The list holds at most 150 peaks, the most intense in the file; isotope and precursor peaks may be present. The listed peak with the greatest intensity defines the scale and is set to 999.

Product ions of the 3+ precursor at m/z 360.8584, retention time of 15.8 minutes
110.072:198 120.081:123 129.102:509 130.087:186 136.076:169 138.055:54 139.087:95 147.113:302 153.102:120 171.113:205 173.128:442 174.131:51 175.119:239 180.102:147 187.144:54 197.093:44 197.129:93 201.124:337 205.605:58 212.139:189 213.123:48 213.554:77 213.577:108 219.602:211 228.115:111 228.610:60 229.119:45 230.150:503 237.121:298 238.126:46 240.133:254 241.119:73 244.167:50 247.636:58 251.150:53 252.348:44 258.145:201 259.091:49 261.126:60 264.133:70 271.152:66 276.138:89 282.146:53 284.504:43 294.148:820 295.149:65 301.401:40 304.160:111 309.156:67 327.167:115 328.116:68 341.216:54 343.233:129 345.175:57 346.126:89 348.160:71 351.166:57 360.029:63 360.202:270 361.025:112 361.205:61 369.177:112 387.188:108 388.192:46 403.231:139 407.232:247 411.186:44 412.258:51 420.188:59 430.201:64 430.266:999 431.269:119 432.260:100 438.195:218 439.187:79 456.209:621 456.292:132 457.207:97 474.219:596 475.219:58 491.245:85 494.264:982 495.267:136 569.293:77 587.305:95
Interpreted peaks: y1 (147.113) | y2 (294.148) | y3 (407.232) | y4 (494.264) | y4++ (247.636) | b2 (258.145) | b3 (387.188) | b4 (474.219) | b5 (587.305) | y1-H2O (129.102) | y1-NH3 (130.087) | y2-H2O (276.138) | y3-CH4SO (343.233) | y4-CH4SO (430.266) | b2-H2O (240.133) | b2-NH3 (241.119) | b3-H2O (369.177) | b4-H2O (456.209) | b4-H2O++ (228.610) | b5-H2O (569.293) | a2 (230.150) | internal SI-CO (173.128) | internal SI (201.124) | internal EE (259.091) | internal LM(ox) (261.126) | internal EES-H2O (328.116) | internal EES (346.126) | internal SLM(ox) (348.160) | internal SI-CO isotope (174.131) | y2 isotope (295.149) | b3 isotope (388.192) | y4-CH4SO isotope (431.269) | b4 isotope (475.219) | y4 isotope (495.267)
Proposed sequence: KEESISLM(ox)K - 99%
Mods: oxidation on M8
Theoretical neutral mass: 1079.5533 Da
Explained intensity: 62%
Backbone bonds with an ion: 7 of 8
Species: Homo sapiens

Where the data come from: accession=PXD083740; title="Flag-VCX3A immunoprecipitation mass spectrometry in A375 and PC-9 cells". The sample was prepared from Homo sapiens. The protease used was trypsin. Setup: Q Exactive HF, HCD.